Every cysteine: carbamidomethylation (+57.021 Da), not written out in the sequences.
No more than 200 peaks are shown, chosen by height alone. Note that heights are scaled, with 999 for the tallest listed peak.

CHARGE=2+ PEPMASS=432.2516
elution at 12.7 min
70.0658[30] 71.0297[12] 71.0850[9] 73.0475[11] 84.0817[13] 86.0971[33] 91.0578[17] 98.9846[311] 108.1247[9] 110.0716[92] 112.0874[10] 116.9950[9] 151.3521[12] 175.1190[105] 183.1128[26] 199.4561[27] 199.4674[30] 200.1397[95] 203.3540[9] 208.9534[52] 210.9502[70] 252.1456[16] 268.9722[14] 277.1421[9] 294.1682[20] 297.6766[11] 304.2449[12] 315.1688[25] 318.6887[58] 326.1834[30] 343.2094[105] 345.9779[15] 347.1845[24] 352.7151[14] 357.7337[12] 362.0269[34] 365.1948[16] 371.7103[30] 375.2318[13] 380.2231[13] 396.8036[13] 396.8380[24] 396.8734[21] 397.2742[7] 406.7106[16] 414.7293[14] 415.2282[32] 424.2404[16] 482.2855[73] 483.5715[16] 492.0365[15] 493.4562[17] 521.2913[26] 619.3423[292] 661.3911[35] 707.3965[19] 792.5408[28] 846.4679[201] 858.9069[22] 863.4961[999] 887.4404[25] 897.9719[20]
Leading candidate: NLHRPAR, almost certain, 98%
Molecular formula: C36H62N16O9
Calculated monoisotopic mass: 862.4886 Da
Error: +0.1 ppm
Explained intensity: 60%
Source protein: RelA/SpoT family protein (TPHV1_100070, A0A0B7GUV5)
Protein positions: 496-502
Neutral mass: 862.489 Da
Order taken from the database: P5-A6
Fragment assignments: y1 = 175.1190 | y3 = 343.2094 | y5^2+ = 318.6887 | y6^2+ = 375.2318 | b3 = 365.1948 | b4 = 521.2913 | y3-17 = 326.1834 | y4-17 = 482.2855 | y5-17 = 619.3423 | b3-18 = 347.1845 | b4-18^2+ = 252.1456 | a2 = 200.1397 | prec = 863.4961 | imm. P = 70.0658 | imm. L/I = 86.0971 | imm. H = 110.0716 | imm. R-17 = 112.0874

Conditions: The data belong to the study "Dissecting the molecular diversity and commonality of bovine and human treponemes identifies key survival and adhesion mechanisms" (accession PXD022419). The sample: organism: Treponema phagedenis; material: cell pellet. The protease here was trypsin. Measured on Q Exactive.